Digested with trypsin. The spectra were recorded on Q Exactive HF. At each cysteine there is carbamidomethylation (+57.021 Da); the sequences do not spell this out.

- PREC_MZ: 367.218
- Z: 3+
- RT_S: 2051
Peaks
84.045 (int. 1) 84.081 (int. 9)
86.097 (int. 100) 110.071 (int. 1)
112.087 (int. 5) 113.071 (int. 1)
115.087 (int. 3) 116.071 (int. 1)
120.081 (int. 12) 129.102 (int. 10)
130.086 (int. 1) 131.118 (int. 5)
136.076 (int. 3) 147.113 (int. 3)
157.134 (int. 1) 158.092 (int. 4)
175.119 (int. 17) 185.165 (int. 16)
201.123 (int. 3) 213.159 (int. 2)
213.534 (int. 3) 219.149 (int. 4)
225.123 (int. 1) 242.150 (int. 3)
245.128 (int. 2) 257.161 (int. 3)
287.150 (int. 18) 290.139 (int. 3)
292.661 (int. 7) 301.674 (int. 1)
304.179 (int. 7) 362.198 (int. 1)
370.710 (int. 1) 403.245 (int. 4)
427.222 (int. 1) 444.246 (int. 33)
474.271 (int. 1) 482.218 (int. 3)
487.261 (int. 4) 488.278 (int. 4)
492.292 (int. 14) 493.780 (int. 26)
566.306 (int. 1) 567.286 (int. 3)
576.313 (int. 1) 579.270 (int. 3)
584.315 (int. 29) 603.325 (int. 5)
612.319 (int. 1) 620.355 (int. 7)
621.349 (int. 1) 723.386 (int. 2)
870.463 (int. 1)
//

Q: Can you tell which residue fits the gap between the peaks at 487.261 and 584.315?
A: Here the gap is 97.054, a match for proline (P) with its residue mass of 97.053.

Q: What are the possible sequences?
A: IVFRPPNTR [almost certain, 99%]

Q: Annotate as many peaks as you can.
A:
175.119  y1
487.261  y4
584.315  y5
292.661  y5++
370.710  y6++
444.246  y7++
493.780  y8++
213.159  b2
158.092  y1-NH3
566.306  y5-H2O
567.286  y5-NH3
723.386  y6-NH3
362.198  y6-NH3++
870.463  y7-NH3
185.165  a2
304.179  int(FR)
403.245  int(VFR)
86.097  imm. L/I
112.087  imm. R-NH3
120.081  imm. F

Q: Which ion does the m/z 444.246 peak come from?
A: m/z 444.246 is y7++: the last 7 residues (FRPPNTR), charge 2+.

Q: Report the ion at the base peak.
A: The peak at m/z 86.097 belongs to imm. L/I, i.e. the immonium ion of leucine or isoleucine.